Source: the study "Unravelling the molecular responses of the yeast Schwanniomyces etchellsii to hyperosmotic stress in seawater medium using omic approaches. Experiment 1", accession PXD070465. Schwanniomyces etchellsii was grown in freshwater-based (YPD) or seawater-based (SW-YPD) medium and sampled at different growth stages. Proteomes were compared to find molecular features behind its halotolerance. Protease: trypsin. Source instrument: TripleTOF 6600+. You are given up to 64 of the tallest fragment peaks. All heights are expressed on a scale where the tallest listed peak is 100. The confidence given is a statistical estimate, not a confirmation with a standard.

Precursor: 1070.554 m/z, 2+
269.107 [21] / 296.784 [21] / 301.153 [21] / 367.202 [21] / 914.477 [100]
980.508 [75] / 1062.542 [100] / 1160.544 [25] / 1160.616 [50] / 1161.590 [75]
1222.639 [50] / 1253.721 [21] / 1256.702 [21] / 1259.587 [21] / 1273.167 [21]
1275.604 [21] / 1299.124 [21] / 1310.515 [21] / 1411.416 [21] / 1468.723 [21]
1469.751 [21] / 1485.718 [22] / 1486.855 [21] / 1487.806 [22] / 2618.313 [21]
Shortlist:
1. VVDGLGNPIDGKGPLNASSSSR - 0.60
Precursor neutral mass: 2139.093 Da
Peak identities:
* 301.15 = DGK internal
* 980.51 = b10+
* 1160.62 = y12+
* 1222.64 = b13+
* 1275.60 = y13+
* 1468.72 = y15-NH3+